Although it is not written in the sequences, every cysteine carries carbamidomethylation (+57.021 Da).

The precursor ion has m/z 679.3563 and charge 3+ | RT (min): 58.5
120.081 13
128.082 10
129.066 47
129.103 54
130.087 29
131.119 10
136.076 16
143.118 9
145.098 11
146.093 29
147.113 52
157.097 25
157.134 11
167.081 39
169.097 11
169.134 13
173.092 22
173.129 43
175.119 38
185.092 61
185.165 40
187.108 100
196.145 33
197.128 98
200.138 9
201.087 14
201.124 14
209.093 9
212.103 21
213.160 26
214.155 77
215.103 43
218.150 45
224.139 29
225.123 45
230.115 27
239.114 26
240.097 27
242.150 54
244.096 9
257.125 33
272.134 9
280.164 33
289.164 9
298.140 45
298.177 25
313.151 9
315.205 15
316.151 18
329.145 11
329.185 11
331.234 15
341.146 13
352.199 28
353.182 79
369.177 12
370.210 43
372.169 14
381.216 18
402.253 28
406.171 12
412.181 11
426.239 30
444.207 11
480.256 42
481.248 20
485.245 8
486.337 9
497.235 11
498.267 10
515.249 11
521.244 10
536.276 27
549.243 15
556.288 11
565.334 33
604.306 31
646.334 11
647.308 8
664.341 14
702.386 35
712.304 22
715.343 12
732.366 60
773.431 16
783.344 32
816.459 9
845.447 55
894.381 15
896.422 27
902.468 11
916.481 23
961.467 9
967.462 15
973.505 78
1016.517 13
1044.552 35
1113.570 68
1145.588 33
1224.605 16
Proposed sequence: QLQQPSIQPNEAHYALAK (99%)
Formula: C90H142N26O28
Error: -0.8 ppm
Protein's organism: Proteus mirabilis
Precursor neutral mass: 2035.047 Da
Order not shown by the fragments: Q1-L2, P5-Q8, A12-H13, Y14-A15
Ion assignments: 353.182 (b3-NH3), 214.155 (a2), 1113.570 (y10), 129.103 (y1-H2O), 242.150 (b2), 147.113 (y1), 218.150 (y2), 225.123 (b2-NH3), 370.210 (b3), 480.256 (b4-H2O), 280.164 (int. PSI-H2O), 565.334 (y5), 130.087 (y1-NH3), 224.139 (b2-H2O), 352.199 (b3-H2O), 298.177 (int. PSI), 712.304 (int. PNEAHY), 1224.605 (y11-NH3), 773.431 (y7), 136.076 (imm(Y)), 331.234 (y3), 549.243 (int. PNEAH), 664.341 (b6-H2O), 201.124 (y2-NH3), 372.169 (int. AHY), 1016.517 (y9), 341.146 (int. PNE), 902.468 (y8), 412.181 (int. PNEA), 556.288 (y15+++), 498.267 (b4), 200.138 (y2-H2O), 313.151 (int. QPS)
Likely interfering peptide: DVTAGAIQSDLNR/2 at m/z 680.35, with 175.119 (y1), 215.103 (b2), 289.164 (y2), 316.151 (b3), 444.207 (b5), 515.249 (b6), 604.306 (y5), 732.366 (y6), 845.447 (y7), 916.481 (y8), 973.505 (y9), 1145.588 (y11)

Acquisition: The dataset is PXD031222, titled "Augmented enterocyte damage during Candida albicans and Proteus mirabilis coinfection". Species listed for the study: Candida albicans and Proteus mirabilis HI4320. Conditions of this sample: strain: HI4320; medium: KBM cell culture medium; treatment: none (unconditioned medium); time: 5 h. Digestion protease: trypsin. Mass spectrometer used: Q Exactive HF.